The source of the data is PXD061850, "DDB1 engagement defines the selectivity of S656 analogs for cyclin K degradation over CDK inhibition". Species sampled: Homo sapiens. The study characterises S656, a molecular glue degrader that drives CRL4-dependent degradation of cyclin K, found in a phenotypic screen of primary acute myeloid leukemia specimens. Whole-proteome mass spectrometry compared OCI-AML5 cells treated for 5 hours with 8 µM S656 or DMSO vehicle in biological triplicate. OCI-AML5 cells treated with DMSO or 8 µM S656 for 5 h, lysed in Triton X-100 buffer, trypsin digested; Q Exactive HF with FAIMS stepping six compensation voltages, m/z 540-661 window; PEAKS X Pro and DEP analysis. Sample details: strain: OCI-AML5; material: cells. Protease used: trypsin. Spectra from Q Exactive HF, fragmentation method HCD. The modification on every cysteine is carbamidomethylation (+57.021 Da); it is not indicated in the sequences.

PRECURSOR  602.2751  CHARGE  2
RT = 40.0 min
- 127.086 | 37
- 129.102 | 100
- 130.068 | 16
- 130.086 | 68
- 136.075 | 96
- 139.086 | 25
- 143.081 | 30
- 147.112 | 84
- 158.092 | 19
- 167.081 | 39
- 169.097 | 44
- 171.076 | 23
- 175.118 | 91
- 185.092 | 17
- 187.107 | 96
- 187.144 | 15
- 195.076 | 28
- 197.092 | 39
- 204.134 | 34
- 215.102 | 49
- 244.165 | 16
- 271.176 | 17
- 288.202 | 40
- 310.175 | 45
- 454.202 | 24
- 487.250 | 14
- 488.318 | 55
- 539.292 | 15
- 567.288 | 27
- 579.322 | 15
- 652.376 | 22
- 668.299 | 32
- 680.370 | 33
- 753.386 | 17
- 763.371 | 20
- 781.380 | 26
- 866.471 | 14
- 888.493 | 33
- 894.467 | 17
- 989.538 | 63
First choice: [Delta:H(2)C(2)]-QGDNCDSIIR
Estimated confidence: less likely
Neutral mass: 1202.536 Da
Assignments:
a1	127.086
y1-NH3	158.092
y1	175.118
b2-NH3	195.076
y2-NH3	271.176
y2	288.202
y4	488.318
y6	763.371